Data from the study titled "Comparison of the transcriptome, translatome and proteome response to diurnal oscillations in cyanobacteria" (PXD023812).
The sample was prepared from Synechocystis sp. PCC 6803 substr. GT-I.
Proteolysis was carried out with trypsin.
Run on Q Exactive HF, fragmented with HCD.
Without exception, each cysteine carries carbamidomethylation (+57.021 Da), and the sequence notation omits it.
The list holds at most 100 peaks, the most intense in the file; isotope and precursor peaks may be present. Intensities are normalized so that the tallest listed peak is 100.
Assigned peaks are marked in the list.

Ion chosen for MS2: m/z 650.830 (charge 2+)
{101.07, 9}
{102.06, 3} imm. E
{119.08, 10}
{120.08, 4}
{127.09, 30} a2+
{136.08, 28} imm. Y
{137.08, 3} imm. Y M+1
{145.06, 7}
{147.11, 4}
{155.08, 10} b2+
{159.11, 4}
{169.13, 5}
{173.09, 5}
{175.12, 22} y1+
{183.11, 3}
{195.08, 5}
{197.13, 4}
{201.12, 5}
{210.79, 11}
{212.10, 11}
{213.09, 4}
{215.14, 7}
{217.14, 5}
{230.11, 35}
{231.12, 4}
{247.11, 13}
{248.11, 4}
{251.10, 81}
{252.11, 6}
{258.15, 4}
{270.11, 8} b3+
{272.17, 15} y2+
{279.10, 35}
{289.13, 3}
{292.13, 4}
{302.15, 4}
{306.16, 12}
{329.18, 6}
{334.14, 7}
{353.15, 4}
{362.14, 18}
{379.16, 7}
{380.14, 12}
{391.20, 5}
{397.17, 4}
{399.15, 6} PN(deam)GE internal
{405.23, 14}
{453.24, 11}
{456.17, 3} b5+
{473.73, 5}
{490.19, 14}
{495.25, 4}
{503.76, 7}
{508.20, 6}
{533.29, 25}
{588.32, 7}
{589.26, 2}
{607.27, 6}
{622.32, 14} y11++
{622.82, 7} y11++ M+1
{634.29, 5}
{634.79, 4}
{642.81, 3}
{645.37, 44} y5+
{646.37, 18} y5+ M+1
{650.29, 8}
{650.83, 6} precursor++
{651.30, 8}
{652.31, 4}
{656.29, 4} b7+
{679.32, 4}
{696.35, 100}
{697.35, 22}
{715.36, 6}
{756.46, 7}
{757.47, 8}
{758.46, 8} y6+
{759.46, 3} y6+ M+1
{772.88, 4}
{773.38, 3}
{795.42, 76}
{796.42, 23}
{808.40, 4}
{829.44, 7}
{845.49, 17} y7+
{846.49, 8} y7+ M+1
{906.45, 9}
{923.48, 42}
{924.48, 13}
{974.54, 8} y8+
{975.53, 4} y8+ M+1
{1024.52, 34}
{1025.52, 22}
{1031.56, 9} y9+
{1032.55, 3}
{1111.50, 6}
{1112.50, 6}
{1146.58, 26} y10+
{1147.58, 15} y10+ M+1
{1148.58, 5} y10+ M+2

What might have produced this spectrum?
1. GPN(deam)GESLPYIPR: almost certain

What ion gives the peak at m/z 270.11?
The signal at m/z 270.11 is annotated b3+: the first 3 residues (GPN), charge 1+.